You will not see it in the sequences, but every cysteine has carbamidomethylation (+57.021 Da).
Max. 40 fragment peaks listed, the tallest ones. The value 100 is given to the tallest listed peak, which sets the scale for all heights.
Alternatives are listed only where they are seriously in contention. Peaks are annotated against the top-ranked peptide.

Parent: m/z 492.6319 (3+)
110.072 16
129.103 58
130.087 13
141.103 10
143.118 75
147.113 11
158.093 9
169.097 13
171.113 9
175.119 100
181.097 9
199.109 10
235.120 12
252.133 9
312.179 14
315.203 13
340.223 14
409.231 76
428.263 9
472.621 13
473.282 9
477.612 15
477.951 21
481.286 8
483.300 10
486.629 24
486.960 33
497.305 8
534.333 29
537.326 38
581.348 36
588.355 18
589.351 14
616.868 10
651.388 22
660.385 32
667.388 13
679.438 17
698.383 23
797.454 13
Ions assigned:
m/z 158.09: y1-NH3
m/z 175.12: y1
m/z 486.63: prec-H2O+++
m/z 486.96: prec-NH3+++
m/z 651.39: b14++
m/z 679.44: b6
m/z 698.38: y8
m/z 797.45: y9
Best match: QRALPLVPAAAAAAR
Chance of being right: 0.45
Alternative assignments: none

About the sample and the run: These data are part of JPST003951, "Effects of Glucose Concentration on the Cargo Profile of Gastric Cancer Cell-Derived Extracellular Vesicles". The sample was sourced from Mus musculus. The study asks how glucose availability shapes the cargo of extracellular vesicles released by gastric cancer cells. GAN-KP mouse gastric cancer cells were cultured in normal glucose, high glucose or long-term high glucose (a model of chronic diabetes), and EVs from the conditioned media were profiled by proteomics and transcriptomics. Sample conditions: strain: GAN-KP gastric cancer cells; material: extracellular vesicles from conditioned medium. Digestion protease: trypsin. Recorded on Q Exactive.